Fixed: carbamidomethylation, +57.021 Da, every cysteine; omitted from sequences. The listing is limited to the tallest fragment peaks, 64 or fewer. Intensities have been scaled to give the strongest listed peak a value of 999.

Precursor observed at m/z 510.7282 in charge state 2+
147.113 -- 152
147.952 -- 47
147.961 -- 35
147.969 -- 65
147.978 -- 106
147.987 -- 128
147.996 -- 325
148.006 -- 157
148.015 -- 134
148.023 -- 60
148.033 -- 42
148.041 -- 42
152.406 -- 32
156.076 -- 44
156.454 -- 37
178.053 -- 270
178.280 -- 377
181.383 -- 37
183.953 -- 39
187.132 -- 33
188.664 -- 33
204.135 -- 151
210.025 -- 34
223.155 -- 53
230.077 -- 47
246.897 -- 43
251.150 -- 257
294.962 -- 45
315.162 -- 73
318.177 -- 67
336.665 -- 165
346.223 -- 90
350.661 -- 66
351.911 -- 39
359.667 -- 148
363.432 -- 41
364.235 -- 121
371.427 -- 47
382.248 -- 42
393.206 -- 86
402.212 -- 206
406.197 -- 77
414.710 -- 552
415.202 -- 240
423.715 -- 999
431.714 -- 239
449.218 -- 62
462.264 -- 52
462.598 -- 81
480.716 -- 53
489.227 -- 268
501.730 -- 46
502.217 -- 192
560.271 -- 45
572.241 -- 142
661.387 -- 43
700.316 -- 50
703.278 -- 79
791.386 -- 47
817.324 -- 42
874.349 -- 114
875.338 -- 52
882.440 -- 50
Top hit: (+43.01)-DAARDMNGK (85%) or something unlisted (15%)
Modifications: carbamylation on the N-terminus
Elemental formula: C38H65N15O16S
Theoretical neutral mass: 1019.4454 Da
Matched intensity: 18%
Backbone bonds with an ion: 6 of 8
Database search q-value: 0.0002
Precursor neutral mass: 1019.442 Da
Residues whose order the peaks leave open: A3-D5
Fragment annotation:
y1: 147.11
y2: 204.14
b2: 230.08
y3: 318.18
y8++: 431.71
y4: 449.22
parent-H2O++: 501.73
parent-NH3++: 502.22
b5: 572.24
b6: 703.28
y7: 791.39
b7: 817.32
b8: 874.35

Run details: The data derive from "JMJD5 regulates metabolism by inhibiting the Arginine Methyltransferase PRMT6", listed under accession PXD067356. The study covers Homo sapiens and Mus musculus. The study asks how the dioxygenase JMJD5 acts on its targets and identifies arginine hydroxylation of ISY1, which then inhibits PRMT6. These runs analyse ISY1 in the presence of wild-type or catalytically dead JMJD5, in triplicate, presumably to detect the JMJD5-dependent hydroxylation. Protein digestion was performed with trypsin. MS instrument: Orbitrap Fusion Lumos | fragmentation: HCD.